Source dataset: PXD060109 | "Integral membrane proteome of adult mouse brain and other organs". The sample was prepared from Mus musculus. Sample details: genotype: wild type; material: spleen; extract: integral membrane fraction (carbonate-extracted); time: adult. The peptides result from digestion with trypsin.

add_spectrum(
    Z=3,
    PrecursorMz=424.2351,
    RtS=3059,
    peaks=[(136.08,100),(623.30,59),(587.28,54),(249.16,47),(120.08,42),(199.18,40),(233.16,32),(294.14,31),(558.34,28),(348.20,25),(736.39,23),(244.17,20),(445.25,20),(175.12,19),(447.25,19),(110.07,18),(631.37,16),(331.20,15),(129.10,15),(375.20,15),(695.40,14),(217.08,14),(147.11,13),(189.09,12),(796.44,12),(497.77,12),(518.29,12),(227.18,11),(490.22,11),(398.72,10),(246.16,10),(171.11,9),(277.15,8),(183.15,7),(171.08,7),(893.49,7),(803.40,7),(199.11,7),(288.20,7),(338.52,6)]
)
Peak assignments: 175.12 -> y1 | 246.16 -> y2 | 445.25 -> y4 | 558.34 -> y5 | 695.40 -> y6 | 348.20 -> y6 2+ | 796.44 -> y7 | 398.72 -> y7 2+ | 893.49 -> y8 | 447.25 -> y8 2+ | 497.77 -> y9 2+ | 277.15 -> b2 | 249.16 -> a2 | 171.11 -> int TP-CO | 199.11 -> int TP | 110.07 -> imm. H | 136.08 -> imm. Y
Peptide call: YITPTHIQAAR
Est. probability: 99%
Modifications: none
Monoisotopic mass: 1269.6830 Da
Mass error: +0.4 ppm
Share of listed intensity explained: 44%
Bonds covered: 8 of 10
Source protein: Carnitine O-palmitoyltransferase 1, liver isoform (Cpt1a, P97742)
Protein positions: 261-271
Observed mass: 1269.683 Da